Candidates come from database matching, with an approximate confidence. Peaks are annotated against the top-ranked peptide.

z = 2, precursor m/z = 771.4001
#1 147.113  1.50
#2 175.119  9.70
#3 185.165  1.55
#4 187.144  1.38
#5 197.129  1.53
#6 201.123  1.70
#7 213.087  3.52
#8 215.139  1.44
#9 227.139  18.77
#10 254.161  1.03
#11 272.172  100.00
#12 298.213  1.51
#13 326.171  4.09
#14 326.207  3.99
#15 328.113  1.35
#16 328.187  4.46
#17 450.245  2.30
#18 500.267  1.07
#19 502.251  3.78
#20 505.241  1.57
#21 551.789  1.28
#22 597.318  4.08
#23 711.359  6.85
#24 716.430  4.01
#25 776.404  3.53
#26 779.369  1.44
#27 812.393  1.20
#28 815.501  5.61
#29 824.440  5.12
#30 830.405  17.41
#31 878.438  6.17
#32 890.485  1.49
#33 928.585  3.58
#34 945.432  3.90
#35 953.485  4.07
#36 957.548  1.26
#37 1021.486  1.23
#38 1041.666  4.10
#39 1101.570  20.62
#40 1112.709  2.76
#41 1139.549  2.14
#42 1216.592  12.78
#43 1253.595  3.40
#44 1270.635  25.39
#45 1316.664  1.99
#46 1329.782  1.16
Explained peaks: 175.119 (y1 +R) | 272.172 (y2 +P) | 776.404 (y6) | 1101.570 (y9 +PDI) | 1216.592 (y10 +D) | 227.139 (b2 +(+42.01)-AL) | 326.207 (b3 +V) | 1270.635 (b11) | 254.161 (y2-18) | 1253.595 (b11-17) | 298.213 (a3) | 213.087 (int(DP)) | 326.171 (int(PDI)) | 328.113 (int(DPD)) | 328.187 (int(LVD)) | 505.241 (int(FNKD))
Peptide call: (+42.01)-ALVDPDIFNKDPR 99%
Elemental formula: C69H108N18O22
Calculated monoisotopic mass: 1540.7886 Da
Bond coverage: 6 of 12
Source protein: Mitogen-activated protein kinase kinase kinase kinase 1 (Map4k1, P70218)
Residues: 2-14
Species: Mus musculus
Stretches of unproven order: A1-L2, P5-I7, F8-D11

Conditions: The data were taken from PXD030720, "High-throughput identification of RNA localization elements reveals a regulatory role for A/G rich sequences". The sample comes from Mus musculus. Sample conditions: material: RNA pull-down eluate from differentiated neuronal cell lysate; extract: desthiobiotinylated RNA affinity purification. The proteins had been digested by trypsin. Instrument = Q Exactive HF. Fragment m/z values are singly charged equivalents where a charge could be assigned, and as recorded otherwise.